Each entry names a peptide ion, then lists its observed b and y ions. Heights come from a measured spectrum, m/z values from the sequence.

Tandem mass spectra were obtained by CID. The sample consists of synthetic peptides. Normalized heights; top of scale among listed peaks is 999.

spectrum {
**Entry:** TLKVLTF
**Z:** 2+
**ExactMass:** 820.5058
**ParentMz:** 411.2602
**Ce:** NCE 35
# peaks
Peak: 166.086, Intensity: 400 y1
Peak: 215.139, Intensity: 330 b2
Peak: 267.134, Intensity: 240 y2
Peak: 328.721, Intensity: 50 b6^2+
Peak: 343.234, Intensity: 30 b3
Peak: 360.736, Intensity: 10 y6^2+
Peak: 380.218, Intensity: 60 y3
Peak: 442.302, Intensity: 100 b4
Peak: 479.286, Intensity: 40 y4
Peak: 555.386, Intensity: 230 b5
Peak: 607.381, Intensity: 999 y5
Peak: 656.434, Intensity: 579 b6
Peak: 720.465, Intensity: 20 y6
}

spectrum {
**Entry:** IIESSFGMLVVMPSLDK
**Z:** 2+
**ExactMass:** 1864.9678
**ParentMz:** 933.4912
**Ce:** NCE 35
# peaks
Peak: 356.218, Intensity: 38 b3
Peak: 375.224, Intensity: 58 y3
Peak: 443.250, Intensity: 38 b4
Peak: 462.256, Intensity: 19 y4
Peak: 501.289, Intensity: 38 y9^2+
Peak: 530.282, Intensity: 38 b5
Peak: 559.309, Intensity: 807 y5
Peak: 668.854, Intensity: 58 y12^2+
Peak: 677.350, Intensity: 58 b6
Peak: 690.349, Intensity: 999 y6
Peak: 712.370, Intensity: 38 y13^2+
Peak: 734.372, Intensity: 96 b7
Peak: 755.886, Intensity: 58 y14^2+
Peak: 789.417, Intensity: 941 y7
Peak: 820.407, Intensity: 173 y15^2+
Peak: 865.412, Intensity: 230 b8
Peak: 876.949, Intensity: 115 y16^2+
Peak: 888.486, Intensity: 480 y8
Peak: 978.496, Intensity: 192 b9
Peak: 1001.570, Intensity: 327 y9
Peak: 1077.565, Intensity: 403 b10
Peak: 1132.610, Intensity: 115 y10
Peak: 1176.633, Intensity: 615 b11
Peak: 1189.632, Intensity: 423 y11
Peak: 1307.674, Intensity: 538 b12
Peak: 1336.700, Intensity: 346 y12
Peak: 1404.727, Intensity: 58 b13
Peak: 1423.732, Intensity: 58 y13
Peak: 1491.759, Intensity: 38 b14
Peak: 1510.764, Intensity: 77 y14
Peak: 1604.843, Intensity: 77 b15
Peak: 1639.807, Intensity: 77 y15
Peak: 1719.870, Intensity: 77 b16
}

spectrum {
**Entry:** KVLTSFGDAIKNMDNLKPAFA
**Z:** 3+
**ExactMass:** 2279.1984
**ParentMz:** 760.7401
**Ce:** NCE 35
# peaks
Peak: 228.171, Intensity: 20 b2
Peak: 237.123, Intensity: 60 y2
Peak: 323.700, Intensity: 40 y6^2+
Peak: 338.705, Intensity: 10 b6^2+
Peak: 341.255, Intensity: 50 b3
Peak: 367.216, Intensity: 10 b7^2+
Peak: 405.213, Intensity: 400 y4
Peak: 424.729, Intensity: 50 b8^2+
Peak: 438.235, Intensity: 20 y8^2+
Peak: 442.302, Intensity: 50 b4
Peak: 460.248, Intensity: 30 b9^2+
Peak: 503.755, Intensity: 30 y9^2+
Peak: 516.790, Intensity: 30 b10^2+
Peak: 529.334, Intensity: 40 b5
Peak: 533.308, Intensity: 160 y5
Peak: 560.776, Intensity: 20 y10^2+
Peak: 580.837, Intensity: 30 b11^2+
Peak: 624.824, Intensity: 150 y11^2+
Peak: 637.859, Intensity: 80 b12^2+
Peak: 646.392, Intensity: 80 y6
Peak: 676.403, Intensity: 120 b6
Peak: 681.366, Intensity: 120 y12^2+
Peak: 703.379, Intensity: 170 b13^2+
Peak: 716.884, Intensity: 430 y13^2+
Peak: 733.424, Intensity: 220 b7
Peak: 774.398, Intensity: 30 y14^2+
Peak: 802.909, Intensity: 100 y15^2+
Peak: 817.914, Intensity: 70 b15^2+
Peak: 848.451, Intensity: 190 b8
Peak: 874.456, Intensity: 290 b16^2+
Peak: 875.462, Intensity: 230 y8
Peak: 876.443, Intensity: 220 y16^2+
Peak: 919.488, Intensity: 280 b9
Peak: 938.503, Intensity: 829 b17^2+
Peak: 970.483, Intensity: 370 y18^2+
Peak: 1006.503, Intensity: 110 y9
Peak: 1022.548, Intensity: 150 b19^2+
Peak: 1027.025, Intensity: 999 y19^2+
Peak: 1032.572, Intensity: 450 b10
Peak: 1076.559, Intensity: 779 y20^2+
Peak: 1096.083, Intensity: 20 b20^2+
Peak: 1120.546, Intensity: 190 y10
Peak: 1160.667, Intensity: 120 b11
Peak: 1248.641, Intensity: 50 y11
Peak: 1274.710, Intensity: 10 b12
Peak: 1520.778, Intensity: 20 b14
Peak: 1747.905, Intensity: 20 b16
}

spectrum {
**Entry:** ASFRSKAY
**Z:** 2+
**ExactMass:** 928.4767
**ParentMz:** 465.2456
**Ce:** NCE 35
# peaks
Peak: 159.076, Intensity: 30 b2
Peak: 182.081, Intensity: 290 y1
Peak: 234.626, Intensity: 10 y4^2+
Peak: 253.118, Intensity: 240 y2
Peak: 339.190, Intensity: 90 b6^2+
Peak: 374.709, Intensity: 999 b7^2+
Peak: 381.213, Intensity: 20 y3
Peak: 386.211, Intensity: 130 y6^2+
Peak: 429.727, Intensity: 220 y7^2+
Peak: 549.278, Intensity: 30 b5
Peak: 624.346, Intensity: 50 y5
Peak: 677.373, Intensity: 579 b6
Peak: 748.410, Intensity: 230 b7
Peak: 771.415, Intensity: 90 y6
Peak: 858.447, Intensity: 20 y7
}

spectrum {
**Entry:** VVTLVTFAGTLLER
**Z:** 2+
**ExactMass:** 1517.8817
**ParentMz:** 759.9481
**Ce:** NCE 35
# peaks
Peak: 300.192, Intensity: 30 b3
Peak: 304.162, Intensity: 130 y2
Peak: 413.276, Intensity: 100 b4
Peak: 417.246, Intensity: 210 y3
Peak: 512.344, Intensity: 190 b5
Peak: 530.330, Intensity: 170 y4
Peak: 613.392, Intensity: 130 b6
Peak: 631.377, Intensity: 250 y5
Peak: 660.880, Intensity: 140 y12^2+
Peak: 688.399, Intensity: 999 y6
Peak: 831.497, Intensity: 370 b8
Peak: 888.519, Intensity: 140 b9
Peak: 906.504, Intensity: 330 y8
Peak: 989.567, Intensity: 130 b10
Peak: 1007.552, Intensity: 609 y9
Peak: 1102.651, Intensity: 70 b11
Peak: 1106.620, Intensity: 180 y10
Peak: 1215.735, Intensity: 170 b12
Peak: 1219.704, Intensity: 40 y11
Peak: 1320.752, Intensity: 70 y12
Peak: 1344.777, Intensity: 50 b13
}

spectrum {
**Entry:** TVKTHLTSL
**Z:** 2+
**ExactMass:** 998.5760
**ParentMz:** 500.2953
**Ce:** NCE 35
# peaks
Peak: 201.123, Intensity: 300 b2
Peak: 219.134, Intensity: 240 y2
Peak: 284.166, Intensity: 40 b5^2+
Peak: 320.182, Intensity: 150 y3
Peak: 329.218, Intensity: 30 b3
Peak: 340.708, Intensity: 50 b6^2+
Peak: 391.232, Intensity: 410 b7^2+
Peak: 400.237, Intensity: 549 y7^2+
Peak: 430.266, Intensity: 50 b4
Peak: 433.266, Intensity: 70 y4
Peak: 434.748, Intensity: 460 b8^2+
Peak: 449.771, Intensity: 100 y8^2+
Peak: 567.325, Intensity: 170 b5
Peak: 570.325, Intensity: 80 y5
Peak: 671.372, Intensity: 210 y6
Peak: 680.409, Intensity: 480 b6
Peak: 781.457, Intensity: 450 b7
Peak: 799.467, Intensity: 999 y7
Peak: 868.489, Intensity: 20 b8
}